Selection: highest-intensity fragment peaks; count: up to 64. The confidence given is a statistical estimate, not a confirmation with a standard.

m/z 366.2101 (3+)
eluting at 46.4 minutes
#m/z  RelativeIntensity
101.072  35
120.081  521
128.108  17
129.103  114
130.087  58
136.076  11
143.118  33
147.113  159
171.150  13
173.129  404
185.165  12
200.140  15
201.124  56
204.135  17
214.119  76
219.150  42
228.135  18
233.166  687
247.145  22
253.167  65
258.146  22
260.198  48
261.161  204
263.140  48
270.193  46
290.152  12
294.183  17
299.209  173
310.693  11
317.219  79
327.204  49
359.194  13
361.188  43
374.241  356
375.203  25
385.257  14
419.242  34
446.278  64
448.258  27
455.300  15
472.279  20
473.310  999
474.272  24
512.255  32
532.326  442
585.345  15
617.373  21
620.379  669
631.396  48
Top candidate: KETLLAM[Oxidation]FK
Match probability: 90%
Modifications: oxidation on M7
Formula: C50H85N11O14S
Theoretical neutral mass: 1095.5998 Da
Error: +7.9 ppm
Share of listed intensity explained: 17%
Protein match: Threonine--tRNA ligase 1, cytoplasmic (TARS1, P26639)
Neutral mass: 1095.608 Da
What each peak is:
147.113,y1
294.183,y2
512.255,y4
258.146,b2
359.194,b3
472.279,b4
129.103,y1-H2O
130.087,y1-NH3
448.258,y4-CH4SO
120.081,imm. F

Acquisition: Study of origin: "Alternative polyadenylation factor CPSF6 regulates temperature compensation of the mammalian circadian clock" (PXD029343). This sample is of Homo sapiens origin. Sample conditions: strain: U-2 OS; material: cells. Protease used: trypsin. Peptides were fragmented with HCD and the spectra were recorded on Q Exactive HF.